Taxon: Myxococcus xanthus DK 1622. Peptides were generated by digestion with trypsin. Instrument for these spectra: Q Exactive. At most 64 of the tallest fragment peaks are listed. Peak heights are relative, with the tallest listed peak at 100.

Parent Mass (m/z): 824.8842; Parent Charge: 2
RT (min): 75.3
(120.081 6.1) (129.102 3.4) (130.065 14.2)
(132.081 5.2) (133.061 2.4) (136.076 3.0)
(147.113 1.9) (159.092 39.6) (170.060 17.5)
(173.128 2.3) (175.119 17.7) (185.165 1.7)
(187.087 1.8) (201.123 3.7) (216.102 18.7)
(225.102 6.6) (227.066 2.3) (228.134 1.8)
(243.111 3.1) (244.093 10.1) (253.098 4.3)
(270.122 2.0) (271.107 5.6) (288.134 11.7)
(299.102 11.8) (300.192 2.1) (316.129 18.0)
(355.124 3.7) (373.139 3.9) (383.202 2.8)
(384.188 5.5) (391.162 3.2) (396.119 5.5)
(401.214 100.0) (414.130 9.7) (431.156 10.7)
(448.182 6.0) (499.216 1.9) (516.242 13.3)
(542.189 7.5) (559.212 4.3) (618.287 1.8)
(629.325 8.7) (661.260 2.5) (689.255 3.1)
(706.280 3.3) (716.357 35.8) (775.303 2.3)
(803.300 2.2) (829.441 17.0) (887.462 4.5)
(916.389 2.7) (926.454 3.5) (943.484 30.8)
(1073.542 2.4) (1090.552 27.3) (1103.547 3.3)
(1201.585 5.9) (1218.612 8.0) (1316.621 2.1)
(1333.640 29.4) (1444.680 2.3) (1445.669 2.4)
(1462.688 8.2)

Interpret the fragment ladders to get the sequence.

The precursor, m/z 824.8842 with charge state 2+, has neutral mass 1647.754 Da.

Reading the y ions from the C-terminus, with water plus a proton (19.018) as the start:
y1 175.119: +156.101 = R
y3 401.214: +226.095 = a gap that may be E + P (this step gives no order)
y4 516.242: +115.028 = D
y5 629.325: +113.083 = L/I
y6 716.357: +87.032 = S
y7 829.441: +113.084 = L/I
y8 943.484: +114.043 = N
y9 1090.552: +147.068 = F
y10 1218.612: +128.060 = Q
y11 1333.640: +115.028 = D
y12 1462.688: +129.048 = E
Last y ion to whole peptide (MH+): 186.07 = W

Reading the b ions from the N-terminus, with a proton (1.007) as the start:
b2 316.129: +315.122 = a gap that may be E + W (this step gives no order)
b3 431.156: +115.027 = D
b4 559.212: +128.056 = Q
b5 706.280: +147.068 = F

That gives WEDQFNLSLD<226.095>R; these steps do not settle the rest. L is written for L/I.

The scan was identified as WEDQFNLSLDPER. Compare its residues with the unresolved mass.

226.095 Da is PE, whose residues add up to 226.095.
The peptide's calculated mass is 1647.753 Da.

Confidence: firm, 99%
Annotated peaks: 175.119: y1 +R, 401.214: y3 +PE, 516.242: y4 +D, 629.325: y5 +L, 716.357: y6 +S, 829.441: y7 +L, 943.484: y8 +N, 1090.552: y9 +F, 1218.612: y10 +Q, 1333.640: y11 +D, 1462.688: y12 +E, 316.129: b2 +WE, 431.156: b3 +D, 559.212: b4 +Q, 706.280: b5 +F, 383.202: y3-H2O, 384.188: y3-NH3, 499.216: y4-NH3, 926.454: y8-NH3, 1201.585: y10-NH3, 1316.621: y11-NH3, 1444.680: y12-H2O, 542.189: b4-NH3, 689.255: b5-NH3, 803.300: b6-NH3, 916.389: b7-NH3, 288.134: a2, 173.128: int. LS-CO, 201.123: int. LS, 228.134: int. NL, 244.093: int. DQ, 391.162: int. DQF, 120.081: imm(F), 159.092: imm(W)